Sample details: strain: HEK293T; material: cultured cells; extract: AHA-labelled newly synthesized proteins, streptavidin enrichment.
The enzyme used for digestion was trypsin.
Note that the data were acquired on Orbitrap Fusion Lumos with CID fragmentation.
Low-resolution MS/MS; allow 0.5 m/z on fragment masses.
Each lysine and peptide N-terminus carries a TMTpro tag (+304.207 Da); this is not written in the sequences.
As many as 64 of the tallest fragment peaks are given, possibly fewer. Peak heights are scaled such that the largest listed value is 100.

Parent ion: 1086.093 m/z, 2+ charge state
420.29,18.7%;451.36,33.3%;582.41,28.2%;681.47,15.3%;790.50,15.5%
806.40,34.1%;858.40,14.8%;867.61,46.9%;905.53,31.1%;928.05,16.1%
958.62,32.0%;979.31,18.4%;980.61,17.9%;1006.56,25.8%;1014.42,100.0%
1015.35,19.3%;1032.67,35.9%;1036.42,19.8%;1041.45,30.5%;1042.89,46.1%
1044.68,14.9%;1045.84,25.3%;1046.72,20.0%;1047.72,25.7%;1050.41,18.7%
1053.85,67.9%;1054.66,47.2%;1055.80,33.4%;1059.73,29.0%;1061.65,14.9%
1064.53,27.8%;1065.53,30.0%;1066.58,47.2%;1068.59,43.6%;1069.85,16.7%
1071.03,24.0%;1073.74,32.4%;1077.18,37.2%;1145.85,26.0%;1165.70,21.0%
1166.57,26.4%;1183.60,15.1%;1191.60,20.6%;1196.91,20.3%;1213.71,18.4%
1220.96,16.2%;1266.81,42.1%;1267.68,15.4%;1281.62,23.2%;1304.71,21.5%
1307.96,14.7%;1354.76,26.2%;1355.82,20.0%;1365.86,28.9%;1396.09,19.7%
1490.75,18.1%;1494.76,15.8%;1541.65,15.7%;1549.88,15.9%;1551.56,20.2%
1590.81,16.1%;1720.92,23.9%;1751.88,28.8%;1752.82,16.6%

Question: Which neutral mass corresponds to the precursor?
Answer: 2170.171 Da; that is (m/z − 1.00728) times 2.

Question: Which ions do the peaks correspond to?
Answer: y1 +K = 451.36; y2 +M = 582.41; y3 +V = 681.47; y5 +GE = 867.61; y6 +L = 980.61; y8 +GQ = 1165.70; y9 +T = 1266.81; y10 +V = 1365.86; y11 +E = 1494.76; y14 +GSL = 1751.88; b1 +D = 420.29; b5 = 806.40; b6 +V = 905.53; b7 +T = 1006.56; b9 +GQ = 1191.60; b10 +L = 1304.71; b12 +GE = 1490.75; b14 +VM = 1720.92; precursor-18^2 = 1077.18; y9 M+1 = 1267.68; y14 M+1 = 1752.82

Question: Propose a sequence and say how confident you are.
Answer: {"DGSLEVTGQLGEVMK": "99%"}

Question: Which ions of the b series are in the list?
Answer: b1, b5, b6, b7, b9, b10, b12 and b14.

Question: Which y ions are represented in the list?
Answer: y1, y2, y3, y5, y6, y8, y9, y10, y11 and y14.

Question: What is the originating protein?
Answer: Lon protease homolog, mitochondrial (LONP1, P36776), residues 797 to 811.

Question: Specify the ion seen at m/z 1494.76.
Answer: The ion y11 gives the peak at m/z 1494.76; it corresponds to the last 11 residues (EVTGQLGEVMK), charge 1+.